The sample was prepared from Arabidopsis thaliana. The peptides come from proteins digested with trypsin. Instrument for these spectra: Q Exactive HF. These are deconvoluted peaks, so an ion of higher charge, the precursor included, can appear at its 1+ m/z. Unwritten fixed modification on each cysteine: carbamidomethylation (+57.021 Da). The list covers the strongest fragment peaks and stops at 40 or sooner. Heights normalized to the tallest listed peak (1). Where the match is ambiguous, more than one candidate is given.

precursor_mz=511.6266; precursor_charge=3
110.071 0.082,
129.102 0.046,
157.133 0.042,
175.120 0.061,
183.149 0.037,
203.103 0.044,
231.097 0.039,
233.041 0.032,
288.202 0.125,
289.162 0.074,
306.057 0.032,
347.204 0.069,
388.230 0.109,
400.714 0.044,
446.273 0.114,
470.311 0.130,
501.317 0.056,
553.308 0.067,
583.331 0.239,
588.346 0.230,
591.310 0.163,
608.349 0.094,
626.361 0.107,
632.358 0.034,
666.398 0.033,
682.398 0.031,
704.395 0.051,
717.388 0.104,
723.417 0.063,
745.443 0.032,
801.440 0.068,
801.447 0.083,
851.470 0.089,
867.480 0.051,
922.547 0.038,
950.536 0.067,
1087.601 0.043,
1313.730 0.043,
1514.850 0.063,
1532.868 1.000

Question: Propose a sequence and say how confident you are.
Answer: RPAEVLGQVHVATR, fairly high, 85%; else RPAEVIGQVHVATR, very low, 10%

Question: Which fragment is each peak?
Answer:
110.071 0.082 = imm. H,
129.102 0.046 = none,
157.133 0.042 = none,
175.120 0.061 = y1,
183.149 0.037 = none,
203.103 0.044 = none,
231.097 0.039 = none,
233.041 0.032 = none,
288.202 0.125 = none,
289.162 0.074 = none,
306.057 0.032 = none,
347.204 0.069 = y3,
388.230 0.109 = none,
400.714 0.044 = none,
446.273 0.114 = y4,
470.311 0.130 = none,
501.317 0.056 = none,
553.308 0.067 = b5,
583.331 0.239 = y5,
588.346 0.230 = none,
591.310 0.163 = none,
608.349 0.094 = none,
626.361 0.107 = none,
632.358 0.034 = none,
666.398 0.033 = b6,
682.398 0.031 = y6,
704.395 0.051 = none,
717.388 0.104 = none,
723.417 0.063 = b7,
745.443 0.032 = none,
801.440 0.068 = none,
801.447 0.083 = none,
851.470 0.089 = b8,
867.480 0.051 = y8,
922.547 0.038 = a9,
950.536 0.067 = b9,
1087.601 0.043 = b10,
1313.730 0.043 = none,
1514.850 0.063 = none,
1532.868 1.000 = precursor

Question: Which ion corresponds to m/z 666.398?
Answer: The m/z 666.398 peak is b6, meaning the first 6 residues (RPAEVL), charge 1+.

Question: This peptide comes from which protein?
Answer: BEACH domain-containing protein C2 (BCHC2, F4IG73), residues 656 to 669 (other genes whose proteins hold it: 5).

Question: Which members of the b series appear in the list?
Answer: b5, b6, b7, b8, b9 and b10.

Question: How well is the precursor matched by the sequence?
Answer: The error is -0.2 ppm, given a calculated m/z of 511.6267.